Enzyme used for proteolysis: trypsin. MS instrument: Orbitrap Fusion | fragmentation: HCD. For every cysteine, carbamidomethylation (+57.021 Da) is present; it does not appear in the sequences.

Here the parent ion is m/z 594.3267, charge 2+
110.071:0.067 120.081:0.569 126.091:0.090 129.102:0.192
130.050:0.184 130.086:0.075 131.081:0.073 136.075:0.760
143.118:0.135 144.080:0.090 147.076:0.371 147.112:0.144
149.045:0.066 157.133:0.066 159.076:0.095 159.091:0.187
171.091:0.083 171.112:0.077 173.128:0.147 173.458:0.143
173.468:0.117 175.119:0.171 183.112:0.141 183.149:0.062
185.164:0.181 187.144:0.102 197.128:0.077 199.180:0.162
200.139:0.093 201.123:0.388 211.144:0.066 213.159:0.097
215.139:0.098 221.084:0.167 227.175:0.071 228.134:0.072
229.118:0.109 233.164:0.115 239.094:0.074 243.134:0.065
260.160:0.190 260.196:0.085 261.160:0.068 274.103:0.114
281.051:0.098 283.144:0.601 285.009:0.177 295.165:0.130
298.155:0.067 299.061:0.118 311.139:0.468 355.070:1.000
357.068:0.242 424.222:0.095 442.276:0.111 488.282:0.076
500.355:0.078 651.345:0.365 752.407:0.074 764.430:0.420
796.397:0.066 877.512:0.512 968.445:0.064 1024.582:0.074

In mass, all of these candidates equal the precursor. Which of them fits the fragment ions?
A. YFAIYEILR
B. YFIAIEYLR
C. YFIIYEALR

C fits best. b and y ions with a match: 4 for A, 6 for B and 8 for C.

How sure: 0.99
Peak labels: imm(F) (120.081), imm(Y) (136.075), y1 (175.119), a2 (283.144), b2 (311.139), b3 (424.222), y4 (488.282), y5 (651.345), y6 (764.430), y7 (877.512), y8 (1024.582)